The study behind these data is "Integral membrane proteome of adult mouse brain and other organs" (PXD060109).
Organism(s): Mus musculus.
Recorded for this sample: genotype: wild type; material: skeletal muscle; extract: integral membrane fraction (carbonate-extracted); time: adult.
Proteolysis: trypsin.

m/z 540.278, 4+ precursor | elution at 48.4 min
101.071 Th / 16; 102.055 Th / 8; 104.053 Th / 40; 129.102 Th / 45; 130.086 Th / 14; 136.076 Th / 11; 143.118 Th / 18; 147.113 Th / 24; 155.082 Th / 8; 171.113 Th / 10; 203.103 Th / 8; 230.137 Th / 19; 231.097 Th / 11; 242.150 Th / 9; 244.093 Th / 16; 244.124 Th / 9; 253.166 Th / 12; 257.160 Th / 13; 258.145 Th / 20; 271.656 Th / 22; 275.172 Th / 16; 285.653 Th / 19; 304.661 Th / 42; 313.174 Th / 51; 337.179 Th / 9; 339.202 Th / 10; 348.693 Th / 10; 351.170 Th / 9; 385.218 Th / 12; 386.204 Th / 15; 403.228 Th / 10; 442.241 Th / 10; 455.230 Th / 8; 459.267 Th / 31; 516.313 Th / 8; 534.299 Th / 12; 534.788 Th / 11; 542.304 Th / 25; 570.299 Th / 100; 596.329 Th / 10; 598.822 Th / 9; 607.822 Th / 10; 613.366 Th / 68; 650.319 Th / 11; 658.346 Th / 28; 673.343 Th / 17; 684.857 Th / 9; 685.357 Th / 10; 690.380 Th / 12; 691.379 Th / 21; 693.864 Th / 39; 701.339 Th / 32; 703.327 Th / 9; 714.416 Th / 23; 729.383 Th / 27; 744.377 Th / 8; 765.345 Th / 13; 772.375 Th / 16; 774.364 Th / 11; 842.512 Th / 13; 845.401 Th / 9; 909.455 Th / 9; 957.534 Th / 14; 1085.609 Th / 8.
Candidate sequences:
1) (+57.02)-IRDQMAATEQDKTPLQQK (75%)
2) IRD(+57.02)QMAATEQDKTPLQQK (15%)
Localization is not certain.
Protein: Sarcoplasmic/endoplasmic reticulum calcium ATPase 1 (Atp2a1, Q8R429)
Residues: 235-252
Marked peaks (best match): 147.113: y_1 +K | 275.172: y_2 +Q | 403.228: y_3 +Q | 516.313: y_4 +L | 613.366: y_5 +P | 714.416: y_6 +T | 842.512: y_7 +K | 957.534: y_8 +D | 607.822: y_10^2+ +EQ | 658.346: y_11^2+ +T | 693.864: y_12^2+ +A | 729.383: y_13^2+ +A | 171.113: b_1 +(+57.02)-I | 442.241: b_3 +RD | 570.299: b_4 +Q | 285.653: b_4^2+ | 701.339: b_5 +M | 351.170: b_5^2+ | 772.375: b_6 +A | 129.102: y_1-18 | 130.086: y_1-17 | 257.160: y_2-18 | 258.145: y_2-17 | 385.218: y_3-18 | 386.204: y_3-17 | 534.299: y_9-18^2+ | 534.788: y_9-17^2+ | 598.822: y_10-18^2+ | 684.857: y_12-18^2+ | 685.357: y_12-17^2+ | 143.118: a_1 | 542.304: a_4 | 673.343: a_5 | 744.377: a_6 | 203.103: int(TE-28) | 231.097: int(TE) | 242.150: int(LQ) | 244.093: int(DQ) | 339.202: int(PLQ) | 101.071: imm Q | 102.055: imm E | 104.053: imm M